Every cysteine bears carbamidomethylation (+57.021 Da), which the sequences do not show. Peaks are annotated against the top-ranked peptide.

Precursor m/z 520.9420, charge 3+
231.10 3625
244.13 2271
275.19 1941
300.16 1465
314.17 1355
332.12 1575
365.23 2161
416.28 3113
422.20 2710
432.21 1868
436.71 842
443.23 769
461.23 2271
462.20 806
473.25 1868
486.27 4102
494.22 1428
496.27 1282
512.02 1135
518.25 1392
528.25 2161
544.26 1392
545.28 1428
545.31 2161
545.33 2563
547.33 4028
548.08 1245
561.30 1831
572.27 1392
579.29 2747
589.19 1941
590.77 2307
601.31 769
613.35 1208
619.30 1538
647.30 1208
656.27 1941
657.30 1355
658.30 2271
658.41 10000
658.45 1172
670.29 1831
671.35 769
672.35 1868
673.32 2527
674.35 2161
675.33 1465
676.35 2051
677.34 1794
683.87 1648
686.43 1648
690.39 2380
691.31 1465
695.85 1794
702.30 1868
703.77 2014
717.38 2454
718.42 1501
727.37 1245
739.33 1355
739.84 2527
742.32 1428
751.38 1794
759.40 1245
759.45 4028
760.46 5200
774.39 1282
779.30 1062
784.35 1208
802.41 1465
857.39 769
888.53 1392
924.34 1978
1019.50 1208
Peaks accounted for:
- 300.16: EAV internal
- 314.17: LEA internal
- 416.28: y4
- 443.23: b5
- 486.27: y9-H2O 2+
- 545.33: y5
- 572.27: b6
- 658.41: y6
- 673.32: b7
- 759.45: y7
- 784.35: b8-H2O
Sequences that fit:
1. GADKAETETLEAVVK (firm, 99%)
Modifications: none
Formula: C66H113N17O26
Precursor mass error: -0.1 ppm
Backbone bonds with an ion: 7 of 14
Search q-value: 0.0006

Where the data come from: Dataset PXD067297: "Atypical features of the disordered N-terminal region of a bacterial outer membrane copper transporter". The origin of the sample is Caulobacter vibrioides NA1000. enzyme=trypsin. Tandem mass spectra were obtained on timsTOF Pro.